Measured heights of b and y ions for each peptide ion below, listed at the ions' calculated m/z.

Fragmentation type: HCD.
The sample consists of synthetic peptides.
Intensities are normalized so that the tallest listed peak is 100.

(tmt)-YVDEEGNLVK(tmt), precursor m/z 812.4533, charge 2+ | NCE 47
376.276	61 (y1)
393.234	100 (b1)
475.344	20 (y2)
492.302	25 (b2)
588.428	7 (y3)
607.329	74 (b3)
702.471	2 (y4)
736.371	20 (b4)
759.493	5 (y5)
865.414	10 (b5)
888.535	1 (y6)
922.436	11 (b6)
1036.479	15 (b7)
1149.562	1 (b8)

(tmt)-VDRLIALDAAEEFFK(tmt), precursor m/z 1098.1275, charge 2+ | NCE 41
329.239	20 (b1)
376.276	100 (y1)
444.266	52 (b2)
523.344	57 (y2)
563.345	24 (b8++)
598.864	10 (b9++)
600.367	28 (b3)
670.413	37 (y3)
698.904	23 (b11++)
763.425	7 (b12++)
799.455	22 (y4)
826.535	10 (b5)
876.498	22 (y13++)
897.572	10 (b6)
928.498	9 (y5)
999.535	7 (y6)
1010.656	9 (b7)
1070.572	27 (y7)
1125.683	91 (b8)
1267.757	7 (b10)
1396.800	7 (b11)

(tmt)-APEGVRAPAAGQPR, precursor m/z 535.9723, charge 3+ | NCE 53
175.119	35 (y1)
229.130	3 (y4++)
272.172	32 (y2)
300.167	2 (y6++)
301.207	100 (b1)
348.693	3 (y7++)
398.260	7 (b2)
400.230	7 (y3)
420.250	16 (b6++)
455.769	6 (b7++)
457.252	10 (y4)
462.262	1 (y9++)
527.303	30 (b3)
528.289	22 (y5)
539.814	12 (b9++)
540.307	10 (y11++)
584.324	54 (b4)
599.326	24 (y6)
603.843	2 (b11++)
604.828	2 (y12++)
683.393	10 (b5)
696.379	38 (y7)
767.416	17 (y8)
923.517	5 (y9)
1022.585	2 (y10)

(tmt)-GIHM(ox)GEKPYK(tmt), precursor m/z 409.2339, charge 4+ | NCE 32
269.171	53 (b3++)
270.173	2 (y2++)
287.192	12 (b1)
318.700	33 (y3++)
342.689	10 (b4++)
365.865	6 (b8+++)
366.534	3 (y7+++)
371.199	6 (b5++)
376.276	77 (y1)
382.747	11 (y4++)
400.276	100 (b2)
412.220	7 (y8+++)
420.220	1 (b9+++)
435.721	13 (b6++)
475.779	22 (y6++)
499.768	8 (b7++)
537.335	20 (b3)
539.339	48 (y2)
549.297	20 (y7++)
636.392	71 (y3)
764.487	2 (y4)
870.434	1 (b6)

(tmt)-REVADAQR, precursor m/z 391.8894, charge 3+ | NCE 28
175.119	54 (y1)
193.639	11 (b1++)
258.161	15 (b2++)
280.643	1 (y5++)
303.178	8 (y2)
307.695	4 (b3++)
343.213	6 (b4++)
374.215	50 (y3)
400.727	100 (b5++)
436.245	22 (b6++)
489.242	33 (y4)
500.275	23 (b7++)
560.279	23 (y5)
659.347	11 (y6)
788.390	4 (y7)
800.446	7 (b5)
871.484	3 (b6)

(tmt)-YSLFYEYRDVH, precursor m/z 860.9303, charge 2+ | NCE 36
156.077	100 (y1)
255.145	21 (y2)
370.172	14 (y3)
393.234	57 (b1)
480.266	61 (b2)
526.273	6 (y4)
593.350	52 (b3)
676.348	17 (b8++)
689.337	57 (y5)
733.861	79 (b9++)
740.418	71 (b4)
783.396	10 (b10++)
818.379	8 (y6)
903.481	37 (b5)
981.442	14 (y7)
1032.524	55 (b6)
1128.511	17 (y8)
1195.587	8 (b7)
1241.595	10 (y9)
1328.627	30 (y10)
1466.715	6 (b9)

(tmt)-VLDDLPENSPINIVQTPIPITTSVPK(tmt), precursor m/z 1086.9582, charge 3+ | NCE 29
329.239	3 (b1)
376.276	5 (y1)
442.323	2 (b2)
473.328	100 (y2)
536.334	16 (y8++)
557.350	5 (b3)
572.397	9 (y3)
641.403	3 (y10++)
659.429	11 (y4)
672.377	18 (b4)
691.926	4 (y11++)
760.477	8 (y5)
785.461	53 (b5)
861.524	23 (y6)
882.513	3 (b6)
974.608	2 (y7)
1011.556	14 (b7)
1071.661	68 (y8)
1125.599	19 (b8)
1212.631	51 (b9)
1281.798	63 (y10)
1382.846	18 (y11)
1422.768	13 (b11)
1510.904	11 (y12)
1536.811	11 (b12)
1609.973	6 (y13)
1649.895	14 (b13)
1748.963	13 (b14)
1877.022	4 (b15)
1978.069	4 (b16)

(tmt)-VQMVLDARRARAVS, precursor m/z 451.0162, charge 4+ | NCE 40
106.050	7 (y1)
205.118	1 (y2)
296.182	34 (y8+++)
329.239	47 (b1)
334.525	2 (y9+++)
372.220	2 (y10+++)
405.242	3 (y11+++)
432.257	4 (y4)
443.770	25 (y8++)
457.297	100 (b2)
501.284	8 (y9++)
503.294	5 (y5)
509.303	2 (b11+++)
557.826	14 (y10++)
588.338	39 (b3)
607.360	5 (y11++)
659.395	4 (y6)
672.880	3 (y12++)
687.406	7 (b4)
736.909	3 (y13++)
915.517	6 (b6)

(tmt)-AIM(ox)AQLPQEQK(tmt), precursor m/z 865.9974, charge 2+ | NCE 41
301.207	100 (b1)
376.276	39 (y1)
414.291	57 (b2)
429.748	2 (y5++)
504.334	34 (y2)
561.327	13 (b3)
632.364	9 (b4)
633.377	24 (y3)
760.422	15 (b5)
761.435	10 (y4)
858.488	88 (y5)
873.507	4 (b6)
971.572	12 (y6)
1099.631	2 (y7)
1170.668	4 (y8)